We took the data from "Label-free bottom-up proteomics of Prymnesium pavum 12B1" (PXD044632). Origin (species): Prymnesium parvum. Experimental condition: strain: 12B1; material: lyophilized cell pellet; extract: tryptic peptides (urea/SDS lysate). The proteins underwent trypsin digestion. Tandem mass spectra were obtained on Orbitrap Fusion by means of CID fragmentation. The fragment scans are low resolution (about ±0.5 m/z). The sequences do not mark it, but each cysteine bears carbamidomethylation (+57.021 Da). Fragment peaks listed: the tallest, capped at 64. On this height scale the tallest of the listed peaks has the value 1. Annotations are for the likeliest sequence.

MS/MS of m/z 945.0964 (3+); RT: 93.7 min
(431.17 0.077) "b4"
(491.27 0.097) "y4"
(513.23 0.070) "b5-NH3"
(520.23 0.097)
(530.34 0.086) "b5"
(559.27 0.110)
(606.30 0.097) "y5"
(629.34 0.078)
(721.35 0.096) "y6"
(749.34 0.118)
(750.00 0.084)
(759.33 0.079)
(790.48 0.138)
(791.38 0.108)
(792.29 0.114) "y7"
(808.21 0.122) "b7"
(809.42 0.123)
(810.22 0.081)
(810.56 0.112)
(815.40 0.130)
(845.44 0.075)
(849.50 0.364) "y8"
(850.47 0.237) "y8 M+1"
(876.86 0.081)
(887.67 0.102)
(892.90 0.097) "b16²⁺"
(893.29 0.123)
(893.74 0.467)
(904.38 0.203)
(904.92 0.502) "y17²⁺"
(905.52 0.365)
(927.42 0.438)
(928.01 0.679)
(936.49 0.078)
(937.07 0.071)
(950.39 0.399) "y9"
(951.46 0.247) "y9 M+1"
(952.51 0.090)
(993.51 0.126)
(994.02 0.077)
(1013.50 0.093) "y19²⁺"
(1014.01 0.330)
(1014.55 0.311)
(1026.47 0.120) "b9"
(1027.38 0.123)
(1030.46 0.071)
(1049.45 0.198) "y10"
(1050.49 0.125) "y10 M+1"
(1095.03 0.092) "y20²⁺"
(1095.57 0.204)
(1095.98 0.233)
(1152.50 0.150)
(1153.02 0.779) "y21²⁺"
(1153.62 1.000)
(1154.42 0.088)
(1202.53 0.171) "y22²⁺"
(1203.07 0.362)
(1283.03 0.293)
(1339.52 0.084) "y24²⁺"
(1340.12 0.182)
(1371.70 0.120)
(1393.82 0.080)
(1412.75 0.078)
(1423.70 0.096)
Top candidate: GVNCVDYFAGGDRPYLVTGADDNMVK
Match confidence: near certain
Molecular formula: C122H185N33O41S2; Calculated mass: 2832.2847 Da; Mass error: -6.1 ppm; Explained intensity: 35%; Bond coverage: 13 of 25; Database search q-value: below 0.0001; Species: Prymnesium parvum; Precursor neutral mass: 2832.267 Da; Order not shown by the fragments: G1-V2, N3-C4, F8-A9, G10-L16, N23-K26